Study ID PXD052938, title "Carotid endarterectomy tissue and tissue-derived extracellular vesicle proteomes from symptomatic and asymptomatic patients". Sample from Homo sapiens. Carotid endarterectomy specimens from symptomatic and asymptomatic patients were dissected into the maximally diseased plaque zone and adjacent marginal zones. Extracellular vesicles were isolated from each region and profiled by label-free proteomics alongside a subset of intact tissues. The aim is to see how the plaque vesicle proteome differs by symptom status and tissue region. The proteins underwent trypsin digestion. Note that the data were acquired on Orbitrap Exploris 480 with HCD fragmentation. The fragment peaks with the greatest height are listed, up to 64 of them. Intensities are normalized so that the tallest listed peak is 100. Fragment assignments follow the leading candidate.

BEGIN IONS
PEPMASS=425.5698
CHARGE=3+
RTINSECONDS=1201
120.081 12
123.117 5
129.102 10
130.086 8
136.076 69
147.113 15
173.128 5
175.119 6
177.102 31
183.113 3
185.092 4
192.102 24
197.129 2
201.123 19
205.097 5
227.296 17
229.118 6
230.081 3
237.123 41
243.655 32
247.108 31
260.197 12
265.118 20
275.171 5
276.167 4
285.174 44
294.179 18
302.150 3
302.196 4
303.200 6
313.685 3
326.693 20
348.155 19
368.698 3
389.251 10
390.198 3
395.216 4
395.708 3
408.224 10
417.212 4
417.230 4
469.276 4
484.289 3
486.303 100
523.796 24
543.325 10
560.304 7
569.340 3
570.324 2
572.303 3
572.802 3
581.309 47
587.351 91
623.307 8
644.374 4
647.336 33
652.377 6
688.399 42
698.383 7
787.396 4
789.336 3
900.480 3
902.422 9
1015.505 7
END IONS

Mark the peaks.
{"129.10": "y1-H2O", "130.09": "y1-NH3", "147.11": "y1", "201.12": "a2", "229.12": "b2", "260.20": "y2", "523.80": "y9++", "572.30": "y10-H2O++", "572.80": "y10-NH3++", "581.31": "y10++", "902.42": "b8", "1015.51": "b9"}

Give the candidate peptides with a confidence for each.
IDGTERETILK, probability 0.98
Further peaks fit a co-eluting peptide: YTTPLTR (2+, m/z 426.23): y1 175.12, b2 265.12, y2 276.17, y3 389.25, y4 486.30, y5 587.35, y6 688.40